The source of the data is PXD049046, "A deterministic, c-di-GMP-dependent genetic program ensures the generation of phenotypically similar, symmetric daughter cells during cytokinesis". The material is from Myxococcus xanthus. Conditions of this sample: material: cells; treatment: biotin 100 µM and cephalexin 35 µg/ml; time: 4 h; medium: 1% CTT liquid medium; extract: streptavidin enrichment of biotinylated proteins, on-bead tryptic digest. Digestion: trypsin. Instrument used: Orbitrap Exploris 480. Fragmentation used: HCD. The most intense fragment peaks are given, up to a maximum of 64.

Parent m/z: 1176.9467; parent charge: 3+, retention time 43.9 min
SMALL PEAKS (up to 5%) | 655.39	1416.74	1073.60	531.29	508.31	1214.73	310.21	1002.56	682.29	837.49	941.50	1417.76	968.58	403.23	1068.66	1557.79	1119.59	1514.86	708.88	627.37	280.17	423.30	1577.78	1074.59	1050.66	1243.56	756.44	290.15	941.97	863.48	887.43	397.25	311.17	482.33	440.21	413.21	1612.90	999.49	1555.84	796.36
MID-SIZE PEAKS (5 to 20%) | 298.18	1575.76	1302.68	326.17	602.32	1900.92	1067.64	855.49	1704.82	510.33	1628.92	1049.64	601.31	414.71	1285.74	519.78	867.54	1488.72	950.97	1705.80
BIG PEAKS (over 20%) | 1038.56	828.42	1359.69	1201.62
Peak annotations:
290.15 y2
403.23 y3
531.29 y4
602.32 y5
828.42 y7
414.71 y7^2
941.50 y8
1038.56 y9
519.78 y9^2
1201.62 y10
601.31 y10^2
1302.68 y11
1359.69 y12
1488.72 y13
1575.76 y14
1704.82 y15
1900.92 y17
950.97 y17^2
310.21 b3
423.30 b4
510.33 b5
867.54 b8
968.58 b9
1067.64 b10
1214.73 b11
1285.74 b12
1514.86 b14
1628.92 b15
941.97 y17-H2O^2
999.49 y18-NH3^2
1049.64 b10-H2O
482.33 a5
280.17 internal PLS-H2O
298.18 internal PLS
311.17 internal NPV
326.17 internal PVE
413.21 internal PVES
440.21 internal NPVE
508.31 internal PLSPL
Top candidate: VLPLSPLFTVFATQNPVESEGTYPLPEAQLDR
Confidence in the match: very strong
Precursor mass error: -0.2 ppm | Bond coverage: 23 of 31 | Source protein: Transcriptional regulator (MXAN_2475, Q1D9H8) | Organism: Myxococcus xanthus | Neutral mass: 3527.818 Da | Order not shown by the fragments: V1-P3, P6-F8, T13-Q14, P16-V17, P26-E27, D31-R32